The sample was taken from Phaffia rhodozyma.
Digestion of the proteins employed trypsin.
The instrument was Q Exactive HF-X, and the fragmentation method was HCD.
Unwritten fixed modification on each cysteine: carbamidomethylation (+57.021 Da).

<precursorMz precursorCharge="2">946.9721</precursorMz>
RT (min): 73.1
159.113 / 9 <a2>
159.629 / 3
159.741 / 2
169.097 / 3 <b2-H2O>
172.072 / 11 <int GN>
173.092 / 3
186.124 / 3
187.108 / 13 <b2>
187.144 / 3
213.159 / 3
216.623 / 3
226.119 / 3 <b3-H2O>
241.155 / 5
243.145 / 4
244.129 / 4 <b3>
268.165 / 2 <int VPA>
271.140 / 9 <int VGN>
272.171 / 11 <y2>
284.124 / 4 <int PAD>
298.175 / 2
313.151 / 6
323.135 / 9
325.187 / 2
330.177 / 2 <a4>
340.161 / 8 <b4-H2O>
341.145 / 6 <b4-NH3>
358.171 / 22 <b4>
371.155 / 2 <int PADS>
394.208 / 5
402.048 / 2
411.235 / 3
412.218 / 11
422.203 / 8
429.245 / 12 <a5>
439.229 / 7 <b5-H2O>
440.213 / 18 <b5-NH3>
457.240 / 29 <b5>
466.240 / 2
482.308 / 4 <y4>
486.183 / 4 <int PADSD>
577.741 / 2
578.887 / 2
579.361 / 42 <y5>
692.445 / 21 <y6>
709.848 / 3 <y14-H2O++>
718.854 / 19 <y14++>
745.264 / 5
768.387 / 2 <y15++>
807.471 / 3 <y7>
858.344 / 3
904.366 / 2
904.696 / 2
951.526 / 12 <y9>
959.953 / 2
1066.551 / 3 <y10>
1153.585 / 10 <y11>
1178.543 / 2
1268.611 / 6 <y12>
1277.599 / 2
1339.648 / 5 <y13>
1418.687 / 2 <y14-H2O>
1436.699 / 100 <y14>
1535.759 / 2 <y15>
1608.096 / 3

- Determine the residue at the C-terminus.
  Residue: arginine (R).

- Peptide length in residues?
  A total of 19 residues.

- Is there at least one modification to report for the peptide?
  No, nothing to report.

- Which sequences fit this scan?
  SVGNVPADSDGSDLPPLPR
Reliability: 99%
Could also be: none found